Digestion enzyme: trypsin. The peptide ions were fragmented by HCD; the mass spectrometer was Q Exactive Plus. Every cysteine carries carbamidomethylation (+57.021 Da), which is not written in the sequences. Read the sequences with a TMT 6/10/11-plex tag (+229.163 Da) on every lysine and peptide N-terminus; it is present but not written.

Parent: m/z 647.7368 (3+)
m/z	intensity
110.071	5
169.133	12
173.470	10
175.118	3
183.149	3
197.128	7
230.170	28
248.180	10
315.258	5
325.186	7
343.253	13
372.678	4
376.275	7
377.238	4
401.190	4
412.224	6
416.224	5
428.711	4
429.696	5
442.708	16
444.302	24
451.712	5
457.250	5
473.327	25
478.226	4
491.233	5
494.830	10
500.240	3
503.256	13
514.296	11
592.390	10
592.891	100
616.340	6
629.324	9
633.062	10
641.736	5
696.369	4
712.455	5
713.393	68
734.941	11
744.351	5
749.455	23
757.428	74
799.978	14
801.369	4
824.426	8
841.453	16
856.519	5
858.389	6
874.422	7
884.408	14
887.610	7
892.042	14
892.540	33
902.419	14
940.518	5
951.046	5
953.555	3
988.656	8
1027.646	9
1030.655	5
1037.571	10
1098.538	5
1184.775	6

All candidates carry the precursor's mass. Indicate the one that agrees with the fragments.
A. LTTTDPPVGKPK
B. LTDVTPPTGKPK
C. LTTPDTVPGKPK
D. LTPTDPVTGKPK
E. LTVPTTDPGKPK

D, i.e. LTPTDPVTGKPK.

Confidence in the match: very high
Explained peaks: 376.275 -> y1; 473.327 -> y2; 887.610 -> y4; 988.656 -> y5; 494.830 -> y5++; 1184.775 -> y7; 592.891 -> y7++; 749.455 -> y10++; 799.978 -> y11++; 343.253 -> b1; 444.302 -> b2; 757.428 -> b5; 953.555 -> b7; 734.941 -> b10++; 315.258 -> a1; 641.736 -> prec-H2O+++; 169.133 -> int(PV-CO); 197.128 -> int(PV); 712.455 -> int(PVTGK); 230.170 -> intact tag